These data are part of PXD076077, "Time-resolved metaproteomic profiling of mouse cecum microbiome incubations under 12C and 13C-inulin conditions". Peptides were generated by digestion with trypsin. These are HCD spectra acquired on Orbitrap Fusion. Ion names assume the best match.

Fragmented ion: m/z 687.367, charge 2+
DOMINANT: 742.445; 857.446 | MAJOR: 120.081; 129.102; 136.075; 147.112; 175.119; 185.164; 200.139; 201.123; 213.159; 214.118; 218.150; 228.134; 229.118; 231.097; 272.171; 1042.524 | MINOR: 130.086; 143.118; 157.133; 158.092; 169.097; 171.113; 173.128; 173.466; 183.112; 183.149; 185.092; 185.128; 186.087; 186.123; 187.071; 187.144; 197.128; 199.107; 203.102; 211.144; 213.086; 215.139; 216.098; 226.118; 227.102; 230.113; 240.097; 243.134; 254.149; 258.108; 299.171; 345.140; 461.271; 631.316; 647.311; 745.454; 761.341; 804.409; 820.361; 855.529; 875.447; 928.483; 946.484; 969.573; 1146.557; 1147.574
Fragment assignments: y1-H2O (129.102), y1-NH3 (130.086), y1 (147.112), y2-H2O (200.139), y2-NH3 (201.123), y2 (218.150), b3-H2O (258.108), y5 (461.271), y8 (742.445), y9 (855.529), y10 (969.573)
Rank 1: SSTENLPAIAATAK
Confidence in the match: 0.90
Calculated monoisotopic mass: 1372.7198 Da; Measured neutral mass: 1372.719 Da; Stretches of unproven order: S1-E4, P7-I9, A10-T12